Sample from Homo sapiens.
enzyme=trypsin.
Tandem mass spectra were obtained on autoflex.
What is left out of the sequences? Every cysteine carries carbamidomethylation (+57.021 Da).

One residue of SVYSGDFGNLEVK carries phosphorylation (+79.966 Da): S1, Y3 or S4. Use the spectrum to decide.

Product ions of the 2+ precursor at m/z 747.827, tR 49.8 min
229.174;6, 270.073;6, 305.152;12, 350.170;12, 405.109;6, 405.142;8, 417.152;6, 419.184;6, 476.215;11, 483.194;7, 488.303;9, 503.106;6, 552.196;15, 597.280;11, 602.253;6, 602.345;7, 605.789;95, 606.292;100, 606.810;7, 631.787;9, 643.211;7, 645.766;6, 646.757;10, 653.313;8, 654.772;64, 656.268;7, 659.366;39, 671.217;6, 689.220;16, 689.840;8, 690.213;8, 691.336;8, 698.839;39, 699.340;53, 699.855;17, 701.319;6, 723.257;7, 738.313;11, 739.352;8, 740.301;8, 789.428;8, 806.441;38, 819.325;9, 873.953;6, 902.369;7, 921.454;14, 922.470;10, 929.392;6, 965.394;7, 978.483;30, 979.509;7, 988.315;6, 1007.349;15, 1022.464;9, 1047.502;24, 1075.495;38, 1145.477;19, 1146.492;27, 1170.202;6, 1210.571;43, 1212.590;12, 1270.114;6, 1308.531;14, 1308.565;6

Checked against b3 at 350.170 and y10 at 1145.477: S4 fits, no fit for Y3. The assignment to S4 agrees with b3 at 350.170, y11++ at 654.772 and y10 at 1145.477, while the assignment to S1 does not. The modification is placed on S4, which gives SVYS(+79.97)GDFGNLEVK.

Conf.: 99%
Explained peaks: 350.17 (b3) | 419.18 (b4-H3PO4) | 476.22 (b5-H3PO4) | 488.30 (y4) | 602.35 (y5) | 605.79 (y11-H3PO4++) | 606.29 (y11-H3PO4++ iso1) | 645.77 (y11-H2O++) | 654.77 (y11++) | 659.37 (y6) | 671.22 (b6-H2O) | 689.22 (b6) | 698.84 (prec-H3PO4++) | 699.34 (prec-H3PO4++ iso1) | 738.31 (b7-H3PO4) | 789.43 (y7-NH3) | 806.44 (y7) | 921.45 (y8) | 978.48 (y9) | 1007.35 (b9) | 1022.46 (b10-H3PO4) | 1047.50 (y10-H3PO4) | 1145.48 (y10) | 1210.57 (y11-H3PO4) | 1308.57 (y11)